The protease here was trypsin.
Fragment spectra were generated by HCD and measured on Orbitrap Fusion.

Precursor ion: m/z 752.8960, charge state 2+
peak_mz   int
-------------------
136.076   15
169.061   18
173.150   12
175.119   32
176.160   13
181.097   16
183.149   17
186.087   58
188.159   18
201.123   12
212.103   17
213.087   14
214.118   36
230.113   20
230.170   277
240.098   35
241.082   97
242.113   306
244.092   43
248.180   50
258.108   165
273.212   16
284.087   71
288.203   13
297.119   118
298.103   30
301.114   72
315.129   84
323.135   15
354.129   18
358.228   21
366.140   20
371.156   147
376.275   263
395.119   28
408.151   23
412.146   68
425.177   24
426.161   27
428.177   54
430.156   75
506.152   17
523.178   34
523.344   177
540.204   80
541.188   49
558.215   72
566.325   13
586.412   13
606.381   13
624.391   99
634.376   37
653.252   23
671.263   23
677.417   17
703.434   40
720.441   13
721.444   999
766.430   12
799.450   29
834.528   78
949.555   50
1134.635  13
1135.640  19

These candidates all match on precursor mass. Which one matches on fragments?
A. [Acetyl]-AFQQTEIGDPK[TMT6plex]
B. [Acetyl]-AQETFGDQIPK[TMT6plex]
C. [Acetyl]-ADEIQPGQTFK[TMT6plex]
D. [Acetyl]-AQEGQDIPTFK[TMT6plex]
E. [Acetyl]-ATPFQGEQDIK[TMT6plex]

Answer: D
b and y ions matched in the spectrum: 1 for A, 5 for B, 3 for C, 11 for D and 1 for E.

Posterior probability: 99%
Annotation: 186.09 [internal-GQ]; 214.12 [a2]; 230.11 [internal-QE-CO]; 230.17 [tag ion]; 240.10 [internal-QE-H2O]; 242.11 [b2]; 244.09 [internal-QD]; 258.11 [internal-QE]; 297.12 [internal-QEG-H2O]; 301.11 [internal-GQD]; 315.13 [internal-QEG]; 354.13 [b3-NH3]; 371.16 [b3]; 376.28 [y1]; 428.18 [b4]; 430.16 [internal-EGQD]; 523.34 [y2]; 606.38 [y3-H2O]; 624.39 [y3]; 653.25 [b6-H2O]; 671.26 [b6]; 703.43 [y4-H2O]; 721.44 [y4]; 834.53 [y5]; 949.56 [y6]; 1134.64 [y8]